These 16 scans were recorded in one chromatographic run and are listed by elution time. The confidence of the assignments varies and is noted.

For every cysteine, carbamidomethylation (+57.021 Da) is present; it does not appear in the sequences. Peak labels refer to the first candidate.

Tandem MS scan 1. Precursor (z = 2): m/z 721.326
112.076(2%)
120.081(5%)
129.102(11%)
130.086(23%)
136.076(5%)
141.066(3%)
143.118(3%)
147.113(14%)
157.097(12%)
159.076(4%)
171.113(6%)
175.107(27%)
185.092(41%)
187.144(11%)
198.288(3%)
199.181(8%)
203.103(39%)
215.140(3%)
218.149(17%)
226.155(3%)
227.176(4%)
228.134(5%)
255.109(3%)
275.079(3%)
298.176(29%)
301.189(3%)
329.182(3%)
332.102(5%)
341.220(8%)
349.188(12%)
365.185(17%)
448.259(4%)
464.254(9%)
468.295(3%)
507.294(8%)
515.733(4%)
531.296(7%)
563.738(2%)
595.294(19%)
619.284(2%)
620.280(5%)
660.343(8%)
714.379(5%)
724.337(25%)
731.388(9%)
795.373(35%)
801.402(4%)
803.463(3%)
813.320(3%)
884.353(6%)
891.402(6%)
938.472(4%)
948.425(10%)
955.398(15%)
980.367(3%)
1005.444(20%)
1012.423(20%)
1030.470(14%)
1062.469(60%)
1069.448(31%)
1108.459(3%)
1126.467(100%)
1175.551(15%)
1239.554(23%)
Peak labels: 147.113 [y1], 218.149 [y2], 365.185 [y3], 464.254 [y4], 595.294 [y5], 724.337 [y6], 795.373 [y7], 955.398 [y8], 1012.423 [y9], 1069.448 [y10], 1126.467 [y11], 563.738 [y11(2+)], 1239.554 [y12], 620.280 [y12(2+)], 203.103 [b2], 129.102 [y1-H2O], 130.086 [y1-NH3], 301.189 [y3-CH4SO], 531.296 [y5-CH4SO], 660.343 [y6-CH4SO], 891.402 [y8-CH4SO], 948.425 [y9-CH4SO], 1005.444 [y10-CH4SO], 1062.469 [y11-CH4SO], 1108.459 [y11-H2O], 1175.551 [y12-CH4SO], 185.092 [b2-H2O], 298.176 [b3-H2O], 175.107 [a2], 143.118 [internal LG-CO], 171.113 [internal LG], 187.144 [internal TL-CO], 215.140 [internal TL], 228.134 [internal LGG], 275.079 [internal GGC], 329.182 [internal TLGG], 332.102 [internal GGGC]
Peptide candidates:
- TTLGGGCAEMVM[Oxidation]AK, 0.50
- TTLGGGCAEM[Oxidation]VMAK, 0.45

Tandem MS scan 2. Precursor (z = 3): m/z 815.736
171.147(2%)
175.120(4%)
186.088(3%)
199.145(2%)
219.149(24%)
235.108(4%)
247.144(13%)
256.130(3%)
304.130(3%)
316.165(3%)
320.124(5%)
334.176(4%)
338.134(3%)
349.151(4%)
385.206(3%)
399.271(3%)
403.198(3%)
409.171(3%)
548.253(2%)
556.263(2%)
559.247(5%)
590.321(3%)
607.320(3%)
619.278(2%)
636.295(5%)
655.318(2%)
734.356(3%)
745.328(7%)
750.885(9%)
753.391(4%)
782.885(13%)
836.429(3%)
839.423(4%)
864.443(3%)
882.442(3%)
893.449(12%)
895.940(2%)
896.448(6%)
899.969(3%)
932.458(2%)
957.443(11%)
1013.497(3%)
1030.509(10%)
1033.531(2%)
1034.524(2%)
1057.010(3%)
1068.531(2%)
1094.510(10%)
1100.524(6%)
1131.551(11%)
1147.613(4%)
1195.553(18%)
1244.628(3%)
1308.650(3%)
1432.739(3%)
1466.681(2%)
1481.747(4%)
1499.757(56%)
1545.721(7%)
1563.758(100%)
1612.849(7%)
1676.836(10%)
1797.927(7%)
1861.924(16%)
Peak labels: 175.120 [y1], 590.321 [y6], 753.391 [y7], 957.443 [y9], 1094.510 [y10], 1195.553 [y11], 1308.650 [y12], 1466.681 [y14], 1563.758 [y15], 1676.836 [y16], 895.940 [y17(2+)], 1861.924 [y18], 247.144 [b2], 334.176 [b3], 655.318 [b6], 882.442 [b8], 836.429 [y8-CH4SO], 893.449 [y9-CH4SO], 1030.509 [y10-CH4SO], 1131.551 [y11-CH4SO], 1499.757 [y15-CH4SO], 1545.721 [y15-H2O], 1612.849 [y16-CH4SO], 1797.927 [y18-CH4SO], 316.165 [b3-H2O], 403.198 [b4-H2O], 219.149 [a2], 186.088 [internal AN], 235.108 [internal FS], 256.130 [internal PGT], 320.124 [internal SSY-H2O], 338.134 [internal SSY], 349.151 [internal YAN], 409.171 [internal SSYA], 607.320 [internal PGTITH]
Peptide candidates:
- VFSSYANLPGTITHGM[Oxidation]YSSAAVR, 0.99
Theoretical neutral mass: 2444.1794 Da | Matched intensity: 77% | Backbone bonds with an ion: 14 of 22 | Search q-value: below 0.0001

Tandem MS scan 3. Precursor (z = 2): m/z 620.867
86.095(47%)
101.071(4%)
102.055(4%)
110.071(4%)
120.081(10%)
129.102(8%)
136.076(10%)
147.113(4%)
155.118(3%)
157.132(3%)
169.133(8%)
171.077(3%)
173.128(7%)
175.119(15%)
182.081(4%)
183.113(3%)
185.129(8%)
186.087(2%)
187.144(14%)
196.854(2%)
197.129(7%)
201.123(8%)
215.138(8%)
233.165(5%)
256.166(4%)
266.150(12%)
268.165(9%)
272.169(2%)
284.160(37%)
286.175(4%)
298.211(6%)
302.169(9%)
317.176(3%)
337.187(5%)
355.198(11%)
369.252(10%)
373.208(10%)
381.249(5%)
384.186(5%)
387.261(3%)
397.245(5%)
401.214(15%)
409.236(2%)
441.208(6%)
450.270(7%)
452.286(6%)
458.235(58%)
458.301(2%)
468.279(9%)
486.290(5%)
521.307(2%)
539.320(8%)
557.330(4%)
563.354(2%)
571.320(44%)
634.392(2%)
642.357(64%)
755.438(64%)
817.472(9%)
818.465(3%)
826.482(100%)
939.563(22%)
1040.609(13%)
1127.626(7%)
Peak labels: 175.119 [y1], 401.214 [y3], 458.235 [y4], 571.320 [y5], 642.357 [y6], 755.438 [y7], 826.482 [y8], 939.563 [y9], 1040.609 [y10], 201.123 [b2], 302.169 [b3], 486.290 [b5], 384.186 [y3-NH3], 441.208 [y4-NH3], 183.113 [b2-H2O], 284.160 [b3-H2O], 397.245 [b4-H2O], 468.279 [b5-H2O], 173.128 [a2], 157.132 [internal IA-CO], 185.129 [internal IA], 187.144 [internal TI-CO], 197.129 [internal TI-H2O], 215.138 [internal TI], 256.166 [internal ALA], 268.165 [internal LGP], 286.175 [internal TIA], 298.211 [internal IAL], 369.252 [internal IALA], 373.208 [internal STIA], 86.095 [immonium L/I], 102.055 [immonium E]
Peptide candidates:
- LSTIALALGPER, 0.99
Theoretical neutral mass: 1239.7187 Da | Matched intensity: 79% | Backbone bonds with an ion: 9 of 11 | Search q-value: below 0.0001

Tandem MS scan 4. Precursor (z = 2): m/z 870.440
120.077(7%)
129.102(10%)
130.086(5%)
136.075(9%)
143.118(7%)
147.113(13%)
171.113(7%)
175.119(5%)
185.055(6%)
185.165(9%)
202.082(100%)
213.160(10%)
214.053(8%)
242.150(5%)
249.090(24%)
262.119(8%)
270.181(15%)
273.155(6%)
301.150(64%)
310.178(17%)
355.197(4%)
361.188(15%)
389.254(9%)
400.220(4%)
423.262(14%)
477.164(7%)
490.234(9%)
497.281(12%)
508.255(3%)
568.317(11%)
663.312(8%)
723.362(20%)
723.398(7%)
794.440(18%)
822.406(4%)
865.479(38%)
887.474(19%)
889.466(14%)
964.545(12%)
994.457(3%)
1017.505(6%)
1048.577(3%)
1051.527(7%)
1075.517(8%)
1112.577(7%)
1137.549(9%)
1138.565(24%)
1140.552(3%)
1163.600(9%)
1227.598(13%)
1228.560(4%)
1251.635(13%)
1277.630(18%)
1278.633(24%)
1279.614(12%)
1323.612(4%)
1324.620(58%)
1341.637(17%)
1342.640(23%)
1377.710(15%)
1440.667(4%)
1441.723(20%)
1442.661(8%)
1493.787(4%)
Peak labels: 147.113 [y1], 887.474 [y8], 1137.549 [y10], 249.090 [b2], 490.234 [b4], 129.102 [y1-H2O], 130.086 [y1-NH3], 1017.505 [b9-CH4SO], 136.075 [immonium Y]
Peptide candidates:
- TM[Oxidation]LQISYPMENGIVK, 0.90
Theoretical neutral mass: 1738.8634 Da | Matched intensity: 12% | Backbone bonds with an ion: 5 of 14 | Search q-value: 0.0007

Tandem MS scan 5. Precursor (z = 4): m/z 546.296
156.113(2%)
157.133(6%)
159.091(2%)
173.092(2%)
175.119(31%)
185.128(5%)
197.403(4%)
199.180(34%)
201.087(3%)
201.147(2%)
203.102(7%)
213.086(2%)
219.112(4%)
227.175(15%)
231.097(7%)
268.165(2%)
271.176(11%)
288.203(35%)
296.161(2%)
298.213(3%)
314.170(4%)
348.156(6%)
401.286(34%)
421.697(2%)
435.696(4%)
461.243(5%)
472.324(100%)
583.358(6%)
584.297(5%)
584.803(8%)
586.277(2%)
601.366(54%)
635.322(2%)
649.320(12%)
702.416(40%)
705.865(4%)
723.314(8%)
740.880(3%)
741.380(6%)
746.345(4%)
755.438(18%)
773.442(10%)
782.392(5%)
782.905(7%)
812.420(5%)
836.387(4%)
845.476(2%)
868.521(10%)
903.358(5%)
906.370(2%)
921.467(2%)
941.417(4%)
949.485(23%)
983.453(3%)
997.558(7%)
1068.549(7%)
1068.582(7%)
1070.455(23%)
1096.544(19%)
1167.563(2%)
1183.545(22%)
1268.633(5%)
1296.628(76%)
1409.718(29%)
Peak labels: 175.119 [y1], 288.203 [y2], 401.286 [y3], 201.147 [y3(2+)], 472.324 [y4], 601.366 [y5], 702.416 [y6], 773.442 [y7], 227.175 [b2], 298.213 [b3], 812.420 [b7], 949.485 [b8], 1096.544 [b9], 584.297 [b10(2+)], 1296.628 [b11], 1409.718 [b12], 740.880 [b13(2+)], 271.176 [y2-NH3], 583.358 [y5-H2O], 755.438 [y7-H2O], 868.521 [y8-H2O], 997.558 [y9-H2O], 782.392 [b14-H2O(2+)], 199.180 [a2], 1268.633 [a11], 157.133 [internal LA-CO], 173.092 [internal AT], 185.128 [internal LA], 201.087 [internal AE], 203.102 [internal TE-CO], 213.086 [internal TE-H2O], 219.112 [internal FA], 231.097 [internal TE], 296.161 [internal AEL-H2O], 314.170 [internal AEL], 348.156 [internal FAE]
Peptide candidates:
- ILAQDRDHFAELATEAILR, 0.99
Theoretical neutral mass: 2181.1542 Da | Matched intensity: 80% | Backbone bonds with an ion: 14 of 18 | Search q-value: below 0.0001

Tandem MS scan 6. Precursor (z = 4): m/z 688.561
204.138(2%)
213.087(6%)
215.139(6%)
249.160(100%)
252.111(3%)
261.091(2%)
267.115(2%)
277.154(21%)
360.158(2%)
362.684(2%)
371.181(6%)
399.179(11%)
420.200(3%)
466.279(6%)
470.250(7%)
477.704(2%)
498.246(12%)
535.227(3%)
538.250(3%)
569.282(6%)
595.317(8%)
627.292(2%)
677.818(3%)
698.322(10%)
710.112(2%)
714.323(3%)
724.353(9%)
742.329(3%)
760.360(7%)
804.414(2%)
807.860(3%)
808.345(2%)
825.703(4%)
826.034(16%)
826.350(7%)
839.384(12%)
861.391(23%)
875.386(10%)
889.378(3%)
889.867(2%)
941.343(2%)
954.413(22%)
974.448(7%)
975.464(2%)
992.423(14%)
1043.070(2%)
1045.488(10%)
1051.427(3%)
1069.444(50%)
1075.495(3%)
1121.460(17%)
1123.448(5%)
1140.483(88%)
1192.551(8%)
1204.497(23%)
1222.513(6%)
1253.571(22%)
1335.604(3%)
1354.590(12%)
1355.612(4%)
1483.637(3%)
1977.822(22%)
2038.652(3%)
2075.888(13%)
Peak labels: 466.279 [y3], 595.317 [y4], 724.353 [y5], 362.684 [y5(2+)], 839.384 [y6], 420.200 [y6(2+)], 954.413 [y7], 477.704 [y7(2+)], 1069.444 [y8], 535.227 [y8(2+)], 1140.483 [y9], 1253.571 [y10], 627.292 [y10(2+)], 1354.590 [y11], 677.818 [y11(2+)], 1483.637 [y12], 742.329 [y12(2+)], 807.860 [y13(2+)], 889.378 [y14(2+)], 1977.822 [y16], 825.703 [y21(3+)], 277.154 [b2], 569.282 [b10(2+)], 1051.427 [y8-H2O], 1123.448 [y9-NH3], 249.160 [a2], 215.139 [internal TL], 252.111 [internal GGH], 261.091 [internal ME], 399.179 [internal FGGH]
Peptide candidates:
- YIFGGHVAEYMETLADDDEERYK, 0.99
Theoretical neutral mass: 2750.2170 Da | Matched intensity: 64% | Backbone bonds with an ion: 14 of 22 | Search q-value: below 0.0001

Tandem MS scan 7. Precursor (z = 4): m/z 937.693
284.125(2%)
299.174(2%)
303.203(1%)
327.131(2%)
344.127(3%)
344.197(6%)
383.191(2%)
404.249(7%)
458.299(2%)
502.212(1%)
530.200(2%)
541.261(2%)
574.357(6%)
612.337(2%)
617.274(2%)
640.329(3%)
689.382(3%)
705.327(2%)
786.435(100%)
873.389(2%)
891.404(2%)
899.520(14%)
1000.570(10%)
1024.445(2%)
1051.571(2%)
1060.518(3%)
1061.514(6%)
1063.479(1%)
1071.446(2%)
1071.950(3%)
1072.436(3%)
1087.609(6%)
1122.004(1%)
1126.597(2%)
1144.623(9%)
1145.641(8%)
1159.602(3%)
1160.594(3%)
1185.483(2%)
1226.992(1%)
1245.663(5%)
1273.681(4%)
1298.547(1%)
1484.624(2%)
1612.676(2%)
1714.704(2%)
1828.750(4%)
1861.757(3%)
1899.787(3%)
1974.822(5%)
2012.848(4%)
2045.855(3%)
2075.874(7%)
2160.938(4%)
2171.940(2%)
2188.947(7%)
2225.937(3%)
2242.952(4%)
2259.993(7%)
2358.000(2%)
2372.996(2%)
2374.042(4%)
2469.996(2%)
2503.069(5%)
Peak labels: 303.203 [y3], 404.249 [y4], 574.357 [y6], 689.382 [y7], 786.435 [y8], 899.520 [y9], 1000.570 [y10], 1087.609 [y11], 1144.623 [y12], 1245.663 [y13], 705.327 [b6], 891.404 [b7], 2075.874 [b17], 2188.947 [b18], 2259.993 [b19], 2374.042 [b20], 2503.069 [b21], 1126.597 [y12-H2O], 344.197 [b3-H2O], 873.389 [b7-H2O], 2171.940 [b18-NH3], 2242.952 [b19-NH3], 1122.004 [b19-NH3(2+)], 284.125 [internal PDA], 344.127 [internal PDM], 383.191 [internal PDAV], 541.261 [internal PDAVTG]
Peptide candidates:
- ITFPDMWTNTCCSHPLNLANETGSTLPDAVTGVK, 0.90
Theoretical neutral mass: 3746.7379 Da | Matched intensity: 69% | Backbone bonds with an ion: 16 of 33 | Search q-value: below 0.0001

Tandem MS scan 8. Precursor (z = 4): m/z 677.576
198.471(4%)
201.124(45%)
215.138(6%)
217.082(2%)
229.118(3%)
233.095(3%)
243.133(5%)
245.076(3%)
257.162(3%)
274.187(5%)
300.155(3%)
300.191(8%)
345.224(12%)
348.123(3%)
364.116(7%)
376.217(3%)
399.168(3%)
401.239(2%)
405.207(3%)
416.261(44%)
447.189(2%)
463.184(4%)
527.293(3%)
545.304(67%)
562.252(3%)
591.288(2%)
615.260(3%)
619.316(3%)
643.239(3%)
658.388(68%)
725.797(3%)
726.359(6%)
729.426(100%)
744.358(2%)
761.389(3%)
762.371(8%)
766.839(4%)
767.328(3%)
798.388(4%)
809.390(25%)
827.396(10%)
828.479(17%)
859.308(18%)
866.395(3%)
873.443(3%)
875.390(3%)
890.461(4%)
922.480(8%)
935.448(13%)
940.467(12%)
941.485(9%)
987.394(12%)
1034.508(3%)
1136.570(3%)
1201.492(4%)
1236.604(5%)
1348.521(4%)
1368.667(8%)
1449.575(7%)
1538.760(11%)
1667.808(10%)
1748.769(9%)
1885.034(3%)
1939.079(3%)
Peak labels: 274.187 [y2], 345.224 [y3], 416.261 [y4], 545.304 [y5], 658.388 [y6], 729.426 [y7], 201.124 [b2], 300.191 [b3], 401.239 [b4], 762.371 [b7], 890.461 [b8], 1748.769 [b15], 257.162 [y2-NH3], 527.293 [y5-H2O], 744.358 [b7-H2O], 873.443 [b8-NH3], 215.138 [internal LE-CO], 217.082 [internal TD], 243.133 [internal LE], 245.076 [internal DE], 348.123 [internal TDM], 364.116 [internal TM[Oxidation]D], 399.168 [internal PWD], 447.189 [internal TDMV], 463.184 [internal VTM[Oxidation]D], 643.239 [internal PWDDE]
Peptide candidates:
- SIVTM[Oxidation]DVKPWDDETDMVALEAAVR, 0.90
Theoretical neutral mass: 2706.2881 Da | Matched intensity: 64% | Backbone bonds with an ion: 12 of 23 | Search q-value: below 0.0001

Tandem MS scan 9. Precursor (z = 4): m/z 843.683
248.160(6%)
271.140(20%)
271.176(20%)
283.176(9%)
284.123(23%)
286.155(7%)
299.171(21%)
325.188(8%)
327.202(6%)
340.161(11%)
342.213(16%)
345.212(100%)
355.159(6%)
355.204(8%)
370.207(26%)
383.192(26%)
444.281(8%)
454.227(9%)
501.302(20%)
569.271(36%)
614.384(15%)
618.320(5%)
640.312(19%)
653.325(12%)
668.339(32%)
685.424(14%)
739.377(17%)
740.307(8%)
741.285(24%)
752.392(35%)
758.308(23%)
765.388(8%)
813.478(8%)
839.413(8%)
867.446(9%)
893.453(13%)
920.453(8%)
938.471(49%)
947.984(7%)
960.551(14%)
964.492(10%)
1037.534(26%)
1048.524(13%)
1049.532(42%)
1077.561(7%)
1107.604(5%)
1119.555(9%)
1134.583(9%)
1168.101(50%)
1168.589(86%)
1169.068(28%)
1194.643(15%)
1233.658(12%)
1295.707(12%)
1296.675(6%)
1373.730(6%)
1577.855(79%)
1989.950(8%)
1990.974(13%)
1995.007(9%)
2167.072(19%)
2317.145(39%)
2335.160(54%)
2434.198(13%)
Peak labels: 248.160 [y2], 345.212 [y3], 444.281 [y4], 501.302 [y5], 614.384 [y6], 685.424 [y7], 813.478 [y8], 960.551 [y9], 1107.604 [y10], 1194.643 [y11], 1295.707 [y12], 1577.855 [y15], 947.984 [y18(2+)], 2167.072 [y21], 1119.555 [y22(2+)], 2335.160 [y23], 1168.101 [y23(2+)], 2434.198 [y24], 299.171 [b4], 370.207 [b5], 653.325 [b8], 752.392 [b9], 938.471 [b10], 1037.534 [b11], 1134.583 [b12], 327.202 [y3-H2O], 2317.145 [y23-H2O], 920.453 [b10-H2O], 271.176 [a4], 342.213 [a5], 839.413 [precursor-NH3(4+)], 283.176 [internal PGK], 284.123 [internal PAD], 286.155 [internal VW], 325.188 [internal VPAG], 340.161 [internal PAGN], 355.159 [internal APAD], 383.192 [internal PADV], 569.271 [internal PADVW], 618.320 [internal PGKTSF], 668.339 [internal PADVWV]
Peptide candidates:
- AGAVAPADVWVPAGNTGMEPGKTSFFQALGVPTK, 0.99
Theoretical neutral mass: 3370.7020 Da | Matched intensity: 69% | Backbone bonds with an ion: 21 of 33 | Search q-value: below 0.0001

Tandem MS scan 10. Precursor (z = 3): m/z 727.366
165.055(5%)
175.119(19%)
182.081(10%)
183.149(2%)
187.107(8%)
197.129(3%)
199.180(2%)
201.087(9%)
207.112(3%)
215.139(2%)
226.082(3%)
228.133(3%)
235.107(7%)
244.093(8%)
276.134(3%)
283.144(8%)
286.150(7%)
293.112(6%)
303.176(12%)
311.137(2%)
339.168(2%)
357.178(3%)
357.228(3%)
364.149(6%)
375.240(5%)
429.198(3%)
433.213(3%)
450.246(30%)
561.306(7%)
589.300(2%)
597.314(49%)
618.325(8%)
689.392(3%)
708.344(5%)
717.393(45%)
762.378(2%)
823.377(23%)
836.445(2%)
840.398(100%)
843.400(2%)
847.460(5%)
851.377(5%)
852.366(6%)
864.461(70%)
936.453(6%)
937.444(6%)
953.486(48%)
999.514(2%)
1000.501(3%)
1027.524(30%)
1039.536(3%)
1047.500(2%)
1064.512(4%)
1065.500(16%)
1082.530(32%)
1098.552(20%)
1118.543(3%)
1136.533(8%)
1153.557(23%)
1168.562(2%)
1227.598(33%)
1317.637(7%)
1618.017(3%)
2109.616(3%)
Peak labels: 175.119 [y1], 303.176 [y2], 450.246 [y3], 597.314 [y4], 840.398 [y6], 953.486 [y7], 1082.530 [y8], 1153.557 [y9], 375.240 [b3], 561.306 [b5], 618.325 [b6], 717.393 [b7], 864.461 [b8], 1027.524 [b9], 1098.552 [b10], 1227.598 [b11], 286.150 [y2-NH3], 433.213 [y3-NH3], 708.344 [y5-H2O], 823.377 [y6-NH3], 936.453 [y7-NH3], 1064.512 [y8-H2O], 1065.500 [y8-NH3], 1136.533 [y9-NH3], 357.228 [b3-H2O], 201.087 [internal AE], 207.112 [internal YA-CO], 226.082 [internal NE-H2O], 228.133 [internal LN], 235.107 [internal YA], 244.093 [internal NE], 276.134 [internal FQ], 283.144 [internal FY-CO], 311.137 [internal FY], 339.168 [internal ELN-H2O], 357.178 [internal ELN], 364.149 [internal YAE]
Peptide candidates:
- KFVADGVFYAELNEFFQR, 0.99
Theoretical neutral mass: 2179.0738 Da | Matched intensity: 87% | Backbone bonds with an ion: 13 of 17 | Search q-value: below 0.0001

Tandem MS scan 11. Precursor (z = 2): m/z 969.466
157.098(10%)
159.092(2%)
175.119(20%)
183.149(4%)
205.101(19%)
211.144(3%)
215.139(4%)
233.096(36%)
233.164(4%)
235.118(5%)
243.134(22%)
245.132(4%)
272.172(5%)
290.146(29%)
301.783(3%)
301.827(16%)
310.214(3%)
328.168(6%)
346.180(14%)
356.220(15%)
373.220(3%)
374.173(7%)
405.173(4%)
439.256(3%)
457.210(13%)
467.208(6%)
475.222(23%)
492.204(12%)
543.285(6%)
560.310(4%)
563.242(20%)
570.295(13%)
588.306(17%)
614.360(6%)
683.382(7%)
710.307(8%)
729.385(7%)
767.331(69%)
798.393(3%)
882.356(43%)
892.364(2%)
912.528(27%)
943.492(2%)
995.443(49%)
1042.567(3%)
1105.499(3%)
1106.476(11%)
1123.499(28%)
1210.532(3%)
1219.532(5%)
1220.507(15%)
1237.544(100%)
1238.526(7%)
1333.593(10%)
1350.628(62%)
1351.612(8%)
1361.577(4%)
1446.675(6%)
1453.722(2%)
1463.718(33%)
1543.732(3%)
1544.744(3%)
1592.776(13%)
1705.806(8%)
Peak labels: 175.119 [y1], 290.146 [y2], 405.173 [y3], 492.204 [y4], 563.242 [y5], 710.307 [y6], 767.331 [y7], 882.356 [y8], 995.443 [y9], 1123.499 [y10], 1237.544 [y11], 1350.628 [y12], 1463.718 [y13], 233.096 [b2], 346.180 [b3], 475.222 [b4], 588.306 [b5], 943.492 [b8], 1105.499 [y10-H2O], 1106.476 [y10-NH3], 1219.532 [y11-H2O], 1220.507 [y11-NH3], 1333.593 [y12-NH3], 1446.675 [y13-NH3], 328.168 [b3-H2O], 457.210 [b4-H2O], 570.295 [b5-H2O], 683.382 [b6-H2O], 205.101 [a2], 560.310 [a5], 215.139 [internal LE-CO], 243.134 [internal LE], 245.132 [internal ML], 356.220 [internal LEL], 374.173 [internal MLE]
Peptide candidates:
- TMLELLNQLDGFASDDR, 0.99
Theoretical neutral mass: 1936.9200 Da | Matched intensity: 81% | Backbone bonds with an ion: 15 of 16 | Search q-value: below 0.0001

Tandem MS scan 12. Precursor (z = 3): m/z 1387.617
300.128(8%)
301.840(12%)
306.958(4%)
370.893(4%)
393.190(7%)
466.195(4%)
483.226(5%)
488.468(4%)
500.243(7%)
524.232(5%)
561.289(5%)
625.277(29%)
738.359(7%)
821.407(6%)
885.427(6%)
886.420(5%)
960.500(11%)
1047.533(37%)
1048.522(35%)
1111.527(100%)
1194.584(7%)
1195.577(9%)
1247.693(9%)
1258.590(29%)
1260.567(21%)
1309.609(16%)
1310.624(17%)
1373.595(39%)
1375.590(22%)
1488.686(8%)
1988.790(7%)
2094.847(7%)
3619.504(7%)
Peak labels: 393.190 [y3], 524.232 [y4], 625.277 [y5], 738.359 [y6], 885.427 [y7], 1111.527 [y9], 1258.590 [y10], 500.243 [b5], 300.128 [internal GQN]
Peptide candidates:
- SLGQNPSESELQDM[Oxidation]INEVDADNNGTIDFPEFLTMM[Oxidation]AR, 0.55

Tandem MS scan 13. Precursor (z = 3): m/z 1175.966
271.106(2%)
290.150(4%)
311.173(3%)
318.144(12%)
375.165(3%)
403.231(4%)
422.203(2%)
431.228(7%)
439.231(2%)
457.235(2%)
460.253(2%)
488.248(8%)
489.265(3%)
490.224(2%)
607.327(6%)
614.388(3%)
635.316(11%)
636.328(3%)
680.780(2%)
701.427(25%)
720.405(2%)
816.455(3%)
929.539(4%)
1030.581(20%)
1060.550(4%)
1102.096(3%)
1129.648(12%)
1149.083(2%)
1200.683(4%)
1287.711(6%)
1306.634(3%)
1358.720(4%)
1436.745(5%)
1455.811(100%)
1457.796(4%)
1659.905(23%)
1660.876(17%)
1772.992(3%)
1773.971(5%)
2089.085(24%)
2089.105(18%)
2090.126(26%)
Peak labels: 614.388 [y5], 701.427 [y6], 816.455 [y7], 929.539 [y8], 1030.581 [y9], 1129.648 [y10], 1200.683 [y11], 1287.711 [y12], 1455.811 [y14], 1659.905 [y16], 1772.992 [y17], 2090.126 [y20], 1102.096 [y21(2+)], 457.235 [b5], 1436.745 [b13], 439.231 [b5-H2O], 1306.634 [b12-NH3], 318.144 [internal PGY], 431.228 [internal LPGY], 488.248 [internal PGYIG], 489.265 [internal DFLL], 490.224 [internal NDFL], 635.316 [internal PGYIGF]
Peptide candidates:
- TQGGLTYNDFLLLPGYIGFPASAVTLDSPITKR, 0.90
Theoretical neutral mass: 3524.8555 Da | Matched intensity: 72% | Backbone bonds with an ion: 14 of 32 | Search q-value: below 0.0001

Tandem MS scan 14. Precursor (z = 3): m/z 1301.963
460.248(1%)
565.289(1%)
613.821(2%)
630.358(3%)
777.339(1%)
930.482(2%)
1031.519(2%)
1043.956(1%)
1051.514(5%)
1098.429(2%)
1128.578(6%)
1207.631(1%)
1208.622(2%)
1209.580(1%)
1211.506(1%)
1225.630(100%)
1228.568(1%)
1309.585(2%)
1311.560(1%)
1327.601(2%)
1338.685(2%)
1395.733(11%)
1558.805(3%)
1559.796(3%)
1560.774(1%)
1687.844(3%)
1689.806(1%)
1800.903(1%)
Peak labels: 460.248 [y4], 630.358 [y6], 930.482 [y9], 1031.519 [y10], 1128.578 [y11], 1225.630 [y12], 1395.733 [y14], 1558.805 [y15], 1687.844 [y16], 1800.903 [y17], 1338.685 [y25(2+)], 1228.568 [b11], 1327.601 [b12], 1207.631 [y12-H2O], 1208.622 [y12-NH3], 1098.429 [b10-NH3], 1211.506 [b11-NH3], 1309.585 [b12-H2O], 777.339 [b14-H2O(2+)], 1043.956 [b19-NH3(2+)], 1559.796 [y15 iso1]
Peptide candidates:
- QKDQGDDEAQLVDESFLNALEYGLPPTGGWGLGIDR, 0.90
Theoretical neutral mass: 3902.8599 Da | Matched intensity: 92% | Backbone bonds with an ion: 12 of 35 | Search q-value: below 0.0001

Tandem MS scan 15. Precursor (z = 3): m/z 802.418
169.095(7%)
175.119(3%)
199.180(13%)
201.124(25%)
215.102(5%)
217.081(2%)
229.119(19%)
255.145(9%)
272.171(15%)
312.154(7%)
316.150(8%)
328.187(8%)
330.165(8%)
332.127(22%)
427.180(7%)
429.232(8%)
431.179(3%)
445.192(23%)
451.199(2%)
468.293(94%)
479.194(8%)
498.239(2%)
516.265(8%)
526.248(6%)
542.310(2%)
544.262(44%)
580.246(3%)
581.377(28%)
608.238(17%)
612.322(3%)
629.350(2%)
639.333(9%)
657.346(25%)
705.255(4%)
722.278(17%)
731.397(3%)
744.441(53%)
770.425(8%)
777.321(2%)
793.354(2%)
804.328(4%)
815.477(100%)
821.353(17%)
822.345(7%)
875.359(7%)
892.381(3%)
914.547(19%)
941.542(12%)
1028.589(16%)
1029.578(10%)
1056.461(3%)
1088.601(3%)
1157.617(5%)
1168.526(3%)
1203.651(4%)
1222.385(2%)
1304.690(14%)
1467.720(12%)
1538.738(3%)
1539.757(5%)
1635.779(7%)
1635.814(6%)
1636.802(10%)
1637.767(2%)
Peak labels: -
Peptide candidates: no confident match

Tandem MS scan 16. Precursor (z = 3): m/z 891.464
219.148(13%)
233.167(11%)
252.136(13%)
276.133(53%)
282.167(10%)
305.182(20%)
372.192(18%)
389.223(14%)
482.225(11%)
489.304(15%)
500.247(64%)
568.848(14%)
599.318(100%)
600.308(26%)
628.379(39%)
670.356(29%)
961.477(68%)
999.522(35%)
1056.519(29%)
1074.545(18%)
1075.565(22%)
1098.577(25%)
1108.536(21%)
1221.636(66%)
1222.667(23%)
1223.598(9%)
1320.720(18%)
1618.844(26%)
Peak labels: 305.182 [y3], 489.304 [y5], 961.477 [y9], 1221.636 [y11], 372.192 [b3], 500.247 [b4], 599.318 [b5], 670.356 [b6], 276.133 [internal FQ]
Peptide candidates:
- [Gln->pyro-Glu]-QLFQVAAENAPSIVFIDEIDAIGTK, 0.90
Theoretical neutral mass: 2671.3745 Da | Matched intensity: 53% | Backbone bonds with an ion: 8 of 24 | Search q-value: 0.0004

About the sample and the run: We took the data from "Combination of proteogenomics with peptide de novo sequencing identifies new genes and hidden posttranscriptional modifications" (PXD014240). The sample was sourced from Sordaria macrospora. Proteogenomics study refining the genome annotation of the model fungus Sordaria macrospora by combining database searches, six-frame translation and de novo peptide sequencing. Wild-type mycelium was grown in different media (BMM, CM, SWG) and for different times (2 to 7 days) to cover developmental and physiological states, including detection of A-to-I RNA editing events. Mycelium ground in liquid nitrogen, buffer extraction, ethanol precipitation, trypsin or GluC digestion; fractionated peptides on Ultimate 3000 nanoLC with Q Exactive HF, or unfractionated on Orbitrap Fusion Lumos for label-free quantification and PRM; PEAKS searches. The sample: strain: R19027 (wild type); genotype: wild type; genome: PRJNA391581; material: mycelium; time: 7 days; medium: BMM liquid medium; method: trypsin digestion, pH 8. For digestion, trypsin was used.